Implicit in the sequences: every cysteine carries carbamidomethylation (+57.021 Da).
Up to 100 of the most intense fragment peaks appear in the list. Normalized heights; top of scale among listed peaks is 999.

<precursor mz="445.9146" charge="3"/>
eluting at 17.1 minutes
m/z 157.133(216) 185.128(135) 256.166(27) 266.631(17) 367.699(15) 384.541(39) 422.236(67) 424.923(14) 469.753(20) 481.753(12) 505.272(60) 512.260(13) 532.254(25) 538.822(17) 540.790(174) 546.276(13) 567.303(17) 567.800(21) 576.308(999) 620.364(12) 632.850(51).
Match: ALAAALRHPQCK (0.99)
Modified residues: only the fixed ones
Elemental formula: C57H98N20O15S
Calculated mass: 1334.7241 Da
Backbone bonds with an ion: 6 of 11
Observed mass: 1334.722 Da
Order not fixed by the main ion series: L6-H8, P9-K12
Peak identities: 157.133 = a2; 185.128 = b2; 256.166 = b3; 266.631 = y4++; 384.541 = y10+++; 422.236 = y11+++; 469.753 = y7++; 505.272 = y8++; 532.254 = y4; 540.790 = y9++; 567.800 = y10-NH3++; 576.308 = y10++; 632.850 = y11++

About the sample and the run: Recorded for this sample: run type: standard. Peptide fragmentation: HCD. Source: synthetic peptides.